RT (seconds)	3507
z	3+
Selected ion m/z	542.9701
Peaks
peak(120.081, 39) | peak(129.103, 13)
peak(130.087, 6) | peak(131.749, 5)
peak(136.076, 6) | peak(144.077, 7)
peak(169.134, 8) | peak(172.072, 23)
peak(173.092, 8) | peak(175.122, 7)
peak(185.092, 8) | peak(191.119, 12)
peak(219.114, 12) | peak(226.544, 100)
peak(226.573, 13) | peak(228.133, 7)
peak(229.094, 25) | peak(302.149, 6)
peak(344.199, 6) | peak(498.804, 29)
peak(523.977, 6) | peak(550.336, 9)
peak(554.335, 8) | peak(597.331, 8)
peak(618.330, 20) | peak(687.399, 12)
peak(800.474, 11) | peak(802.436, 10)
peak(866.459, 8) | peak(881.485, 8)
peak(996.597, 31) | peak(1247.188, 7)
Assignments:
- imm(Y), 136.076
- a2, 144.077
- b2, 172.072
- y1, 175.122
- b3, 229.094
- y5^2+, 344.199
- y8^2+, 498.804
- y4, 550.336
- y5, 687.399
- y6, 800.474
- y8, 996.597
Top candidate: NGGVTTTPVLHYLVR
P(correct): 99%
Next best: nothing close
Formula: C73H119N21O21
Mass error: -0.3 ppm
Backbone bonds with an ion: 7 of 14
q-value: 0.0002
From protein: Phosphoacetylglucosamine mutase (FOMPIDRAFT_1141107, S8EFM0)
Location: 158-172
Precursor neutral mass: 1625.888 Da
Order not shown by the fragments: N1-G2, V4-T7, P8-V9, Y12-V14

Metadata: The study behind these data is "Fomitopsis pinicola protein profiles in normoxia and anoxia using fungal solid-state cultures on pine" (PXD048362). Source species: Fomitopsis pinicola. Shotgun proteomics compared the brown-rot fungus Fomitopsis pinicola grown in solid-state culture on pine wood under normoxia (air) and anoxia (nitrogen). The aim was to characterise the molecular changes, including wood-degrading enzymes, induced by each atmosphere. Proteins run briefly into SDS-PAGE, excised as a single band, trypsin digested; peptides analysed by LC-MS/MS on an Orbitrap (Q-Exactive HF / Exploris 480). Protease used: trypsin. Source instrument: Orbitrap Exploris 480.